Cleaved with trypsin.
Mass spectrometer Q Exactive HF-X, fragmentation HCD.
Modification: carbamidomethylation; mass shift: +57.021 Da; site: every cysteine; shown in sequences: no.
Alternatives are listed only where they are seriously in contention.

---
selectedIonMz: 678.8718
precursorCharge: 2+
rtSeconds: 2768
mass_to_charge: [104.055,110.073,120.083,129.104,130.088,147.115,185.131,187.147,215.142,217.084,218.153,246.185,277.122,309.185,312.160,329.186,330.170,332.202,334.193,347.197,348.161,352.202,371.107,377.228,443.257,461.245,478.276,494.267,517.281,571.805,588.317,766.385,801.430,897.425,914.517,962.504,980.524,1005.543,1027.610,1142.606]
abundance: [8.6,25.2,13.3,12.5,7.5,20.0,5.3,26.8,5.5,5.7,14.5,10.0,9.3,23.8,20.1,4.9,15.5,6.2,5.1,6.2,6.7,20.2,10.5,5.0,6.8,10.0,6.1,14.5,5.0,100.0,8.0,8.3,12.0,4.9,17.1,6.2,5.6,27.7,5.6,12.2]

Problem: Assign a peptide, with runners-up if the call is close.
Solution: TIHGDEILTMVK
How sure: very high, 99%

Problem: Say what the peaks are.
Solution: 104.055 (imm. M), 110.073 (imm. H), 129.104 (y1-H2O), 130.088 (y1-NH3), 147.115 (y1), 187.147 (a2), 215.142 (b2), 246.185 (y2), 334.193 (b3-H2O), 352.202 (b3), 377.228 (y3), 461.245 (y4-NH3), 478.276 (y4), 494.267 (y9-H2O++), 571.805 (y10++), 766.385 (b7), 962.504 (b9-H2O), 980.524 (b9), 1005.543 (y9), 1142.606 (y10)

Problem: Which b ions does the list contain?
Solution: b2, b3, b7 and b9.

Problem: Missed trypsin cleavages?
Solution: No site was missed.

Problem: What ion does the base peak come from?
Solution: The peak at m/z 571.805 is assigned to y10++, which represents the last 10 residues (HGDEILTMVK), charge 2+.